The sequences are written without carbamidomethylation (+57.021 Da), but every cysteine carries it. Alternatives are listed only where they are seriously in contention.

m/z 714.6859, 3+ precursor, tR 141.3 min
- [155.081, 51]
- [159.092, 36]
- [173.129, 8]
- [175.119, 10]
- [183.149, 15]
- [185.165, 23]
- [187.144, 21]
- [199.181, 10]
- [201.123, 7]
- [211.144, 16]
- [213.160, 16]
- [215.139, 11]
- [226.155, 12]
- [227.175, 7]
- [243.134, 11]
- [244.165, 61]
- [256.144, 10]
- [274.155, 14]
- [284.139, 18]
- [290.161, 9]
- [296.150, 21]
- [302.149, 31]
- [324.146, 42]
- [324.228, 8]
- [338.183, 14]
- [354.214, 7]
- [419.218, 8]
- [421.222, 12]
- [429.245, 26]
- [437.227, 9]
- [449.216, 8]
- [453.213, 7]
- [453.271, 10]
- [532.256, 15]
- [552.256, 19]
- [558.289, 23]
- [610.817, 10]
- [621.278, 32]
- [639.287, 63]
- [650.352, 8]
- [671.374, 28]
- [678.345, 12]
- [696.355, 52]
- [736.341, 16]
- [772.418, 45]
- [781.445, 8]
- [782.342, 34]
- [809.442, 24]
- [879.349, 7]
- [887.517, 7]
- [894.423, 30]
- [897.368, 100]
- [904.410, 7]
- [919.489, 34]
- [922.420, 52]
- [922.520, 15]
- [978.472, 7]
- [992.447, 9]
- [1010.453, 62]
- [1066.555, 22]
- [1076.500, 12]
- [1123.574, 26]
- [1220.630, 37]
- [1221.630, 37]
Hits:
1. HWLDSPWPGFFTLEGQPK (prob. 99%)
Modified residues: none
Formula: C104H140N24O26
Precursor error: -0.6 ppm
Matched intensity: 62%
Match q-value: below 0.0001
Species: Dicentrarchus labrax
Peak identities:
- [155.081, 51] "internal-PG"
- [159.092, 36] "immonium W"
- [173.129, 8] "?"
- [175.119, 10] "?"
- [183.149, 15] "?"
- [185.165, 23] "?"
- [187.144, 21] "internal-TL-CO"
- [199.181, 10] "?"
- [201.123, 7] "?"
- [211.144, 16] "?"
- [213.160, 16] "?"
- [215.139, 11] "internal-TL"
- [226.155, 12] "y2-H2O"
- [227.175, 7] "?"
- [243.134, 11] "internal-LE"
- [244.165, 61] "y2"
- [256.144, 10] "internal-PW-CO"
- [274.155, 14] "?"
- [284.139, 18] "internal-PW"
- [290.161, 9] "?"
- [296.150, 21] "a2"
- [302.149, 31] "internal-PGF"
- [324.146, 42] "b2"
- [324.228, 8] "?"
- [338.183, 14] "?"
- [354.214, 7] "y3-H2O"
- [419.218, 8] "b3-H2O"
- [421.222, 12] "?"
- [429.245, 26] "y4"
- [437.227, 9] "b3"
- [449.216, 8] "internal-PGFF"
- [453.213, 7] "internal-GFFT"
- [453.271, 10] "?"
- [532.256, 15] "?"
- [552.256, 19] "b4"
- [558.289, 23] "y5"
- [610.817, 10] "y11²⁺"
- [621.278, 32] "b5-H2O"
- [639.287, 63] "b5"
- [650.352, 8] "?"
- [671.374, 28] "y6"
- [678.345, 12] "?"
- [696.355, 52] "?"
- [736.341, 16] "b6"
- [772.418, 45] "y7"
- [781.445, 8] "?"
- [782.342, 34] "?"
- [809.442, 24] "?"
- [879.349, 7] "?"
- [887.517, 7] "?"
- [894.423, 30] "a7"
- [897.368, 100] "?"
- [904.410, 7] "b7-H2O"
- [919.489, 34] "y8"
- [922.420, 52] "b7"
- [922.520, 15] "?"
- [978.472, 7] "?"
- [992.447, 9] "?"
- [1010.453, 62] "?"
- [1066.555, 22] "y9"
- [1076.500, 12] "b9"
- [1123.574, 26] "y10"
- [1220.630, 37] "y11"
- [1221.630, 37] "y11 isotope"

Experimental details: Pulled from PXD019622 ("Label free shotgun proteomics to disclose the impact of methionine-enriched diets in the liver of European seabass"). Taxon: Dicentrarchus labrax. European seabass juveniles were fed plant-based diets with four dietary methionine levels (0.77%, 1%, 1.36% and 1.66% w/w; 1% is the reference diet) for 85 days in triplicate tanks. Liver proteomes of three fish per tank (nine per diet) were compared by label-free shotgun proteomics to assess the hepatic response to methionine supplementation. Liver protein extracted in urea/thiourea/CHAPS, 2-D cleanup, SP3 preparation, Trypsin/LysC digestion; nanoLC on 50 cm C18 EASY-Spray column coupled to Q Exactive, positive DDA top-10 HCD; TOP3 precursor-intensity label-free quantification. Conditions of this sample: material: liver; time: 85 days of feeding. The peptides come from proteins digested with trypsin. Recorded on Q Exactive.